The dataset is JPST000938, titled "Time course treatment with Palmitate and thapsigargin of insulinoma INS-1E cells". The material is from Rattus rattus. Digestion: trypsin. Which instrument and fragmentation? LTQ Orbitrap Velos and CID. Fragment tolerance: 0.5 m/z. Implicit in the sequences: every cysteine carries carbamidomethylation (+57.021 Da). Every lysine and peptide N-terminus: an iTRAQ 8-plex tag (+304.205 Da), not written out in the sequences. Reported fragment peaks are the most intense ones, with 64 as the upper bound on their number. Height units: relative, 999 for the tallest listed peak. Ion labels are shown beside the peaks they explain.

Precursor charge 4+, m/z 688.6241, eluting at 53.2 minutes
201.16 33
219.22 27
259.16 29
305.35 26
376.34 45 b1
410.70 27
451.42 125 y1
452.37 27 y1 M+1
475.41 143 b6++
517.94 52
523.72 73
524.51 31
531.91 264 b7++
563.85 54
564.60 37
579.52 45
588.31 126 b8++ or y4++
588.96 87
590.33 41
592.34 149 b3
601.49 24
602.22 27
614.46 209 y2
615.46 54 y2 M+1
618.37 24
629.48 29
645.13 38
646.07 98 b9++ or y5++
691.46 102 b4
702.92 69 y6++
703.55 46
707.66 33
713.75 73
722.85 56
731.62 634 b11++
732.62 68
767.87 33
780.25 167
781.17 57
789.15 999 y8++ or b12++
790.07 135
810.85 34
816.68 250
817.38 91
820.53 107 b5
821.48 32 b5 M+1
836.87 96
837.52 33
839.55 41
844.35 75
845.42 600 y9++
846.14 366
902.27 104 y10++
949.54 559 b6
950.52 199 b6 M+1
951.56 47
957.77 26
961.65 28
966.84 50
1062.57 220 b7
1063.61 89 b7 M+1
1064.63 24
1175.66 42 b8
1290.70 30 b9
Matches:
1. ASEVEEILDGNDEKYK, 99%
Mods: only the fixed ones; Formula: C99[13C]21H195N28[15N]3O41; Calculated monoisotopic mass: 2750.4742 Da; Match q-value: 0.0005; Neutral mass: 2750.467 Da